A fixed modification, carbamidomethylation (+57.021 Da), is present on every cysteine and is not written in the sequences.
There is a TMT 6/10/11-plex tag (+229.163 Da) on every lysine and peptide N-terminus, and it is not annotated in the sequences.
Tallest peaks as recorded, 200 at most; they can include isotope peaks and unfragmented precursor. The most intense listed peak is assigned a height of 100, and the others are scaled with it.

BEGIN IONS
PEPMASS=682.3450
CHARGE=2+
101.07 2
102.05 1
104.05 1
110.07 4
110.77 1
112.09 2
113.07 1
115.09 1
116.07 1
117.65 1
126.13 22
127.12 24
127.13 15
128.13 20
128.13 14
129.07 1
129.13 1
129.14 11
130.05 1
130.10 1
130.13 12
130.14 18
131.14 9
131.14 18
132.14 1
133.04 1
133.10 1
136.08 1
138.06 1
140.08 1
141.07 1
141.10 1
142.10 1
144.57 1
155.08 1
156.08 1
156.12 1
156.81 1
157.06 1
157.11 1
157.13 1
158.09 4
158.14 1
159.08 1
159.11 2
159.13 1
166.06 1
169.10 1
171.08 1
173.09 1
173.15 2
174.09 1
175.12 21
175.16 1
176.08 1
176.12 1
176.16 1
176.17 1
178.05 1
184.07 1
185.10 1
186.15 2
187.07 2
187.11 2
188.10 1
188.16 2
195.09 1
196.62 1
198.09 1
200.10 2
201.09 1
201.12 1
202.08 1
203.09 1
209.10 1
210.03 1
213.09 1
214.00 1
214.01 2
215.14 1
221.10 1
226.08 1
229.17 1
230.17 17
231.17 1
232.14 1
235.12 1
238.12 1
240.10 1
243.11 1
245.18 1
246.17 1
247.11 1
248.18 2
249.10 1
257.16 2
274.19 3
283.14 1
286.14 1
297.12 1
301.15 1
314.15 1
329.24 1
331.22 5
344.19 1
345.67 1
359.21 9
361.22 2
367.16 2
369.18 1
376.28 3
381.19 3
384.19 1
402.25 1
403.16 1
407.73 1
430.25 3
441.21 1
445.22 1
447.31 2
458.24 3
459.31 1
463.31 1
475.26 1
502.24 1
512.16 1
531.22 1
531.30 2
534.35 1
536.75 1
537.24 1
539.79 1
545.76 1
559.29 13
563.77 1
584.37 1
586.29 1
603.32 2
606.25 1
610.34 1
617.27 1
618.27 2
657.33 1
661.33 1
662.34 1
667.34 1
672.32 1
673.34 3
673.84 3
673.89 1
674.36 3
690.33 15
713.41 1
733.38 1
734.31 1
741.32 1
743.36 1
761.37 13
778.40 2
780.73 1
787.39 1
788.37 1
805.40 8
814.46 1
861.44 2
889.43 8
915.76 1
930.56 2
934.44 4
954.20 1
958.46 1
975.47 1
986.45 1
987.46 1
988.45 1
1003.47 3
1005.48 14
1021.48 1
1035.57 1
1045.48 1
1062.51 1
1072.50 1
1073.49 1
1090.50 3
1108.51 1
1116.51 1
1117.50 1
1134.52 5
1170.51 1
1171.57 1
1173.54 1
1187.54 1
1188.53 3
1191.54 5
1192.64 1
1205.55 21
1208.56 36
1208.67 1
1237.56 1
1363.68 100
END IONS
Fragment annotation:
1363.68,parent
127.12,tag reporter
126.13,tag reporter
175.12,y_1
128.13,tag reporter
130.14,tag reporter
131.14,tag reporter
230.17,cleaved tag
690.33,b_4
127.13,tag reporter
128.13,tag reporter
1005.48,y_9
559.29,b_3
761.37,b_5
130.13,tag reporter
129.14,tag reporter
359.21,b_1
131.14,tag reporter
889.43,b_6
805.40,y_7
331.22,a_1
158.09,y_1-NH3
934.44,y_8
430.25,b_2
673.84,parent-NH3++
1090.50,b_8
458.24,y_4-NH3
274.19,y_2
674.36,y_6
1003.47,b_7
673.34,parent-H2O++
101.07,imm(Q)
257.16,y_2-NH3
361.22,y_3
112.09,imm(R-NH3)
861.44,a_6
531.30,a_3
603.32,y_5
402.25,a_2
1072.50,b_8-H2O
344.19,y_3-NH3
104.05,imm(M)
475.26,y_4
662.34,a_4
586.29,y_5-NH3
975.47,a_7
129.13,tag reporter
733.38,a_5
1062.51,a_8
283.14,internal NSV-H2O
301.15,internal NSV
102.05,imm(E)
314.15,internal AQN
231.17,cleaved tag 13C
403.16,internal AEMA
157.11,y_1-H2O
1073.49,b_8-NH3
986.45,b_7-NH3
132.14,tag reporter 13C
788.37,y_7-NH3
987.46,y_9-H2O
743.36,b_5-H2O
657.33,y_6-NH3
988.45,y_9-NH3
176.12,y_1 13C
672.32,b_4-H2O
1171.57,b_9-H2O
787.39,y_7-H2O
Interpretation: EAEMAQNSVR
Probability: 99%
Other candidates: none close
Modified residues: only the fixed ones; Elemental formula: C52[13C]4H95N16[15N]O20S; Calculated mass: 1362.6765 Da; Error: -0.7 ppm; Share of listed intensity explained: 74%; Backbone bonds with an ion: 9 of 9; Protein match: Junction plakoglobin (JUP, P14923); Position in protein: 468-477; Organism: Homo sapiens; Precursor neutral mass: 1362.675 Da

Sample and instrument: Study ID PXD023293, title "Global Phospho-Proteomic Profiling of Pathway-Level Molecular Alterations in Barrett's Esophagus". The sample was sourced from Homo sapiens. Conditions of this sample: material: esophageal biopsy; multiplexed: Barrett's esophagus, paired adjacent normal and non-Barrett's control biopsies. Protease: trypsin. Instrument: Q Exactive HF-X. Processing: isotope clusters collapsed and converted to charge 1; other peaks left as measured.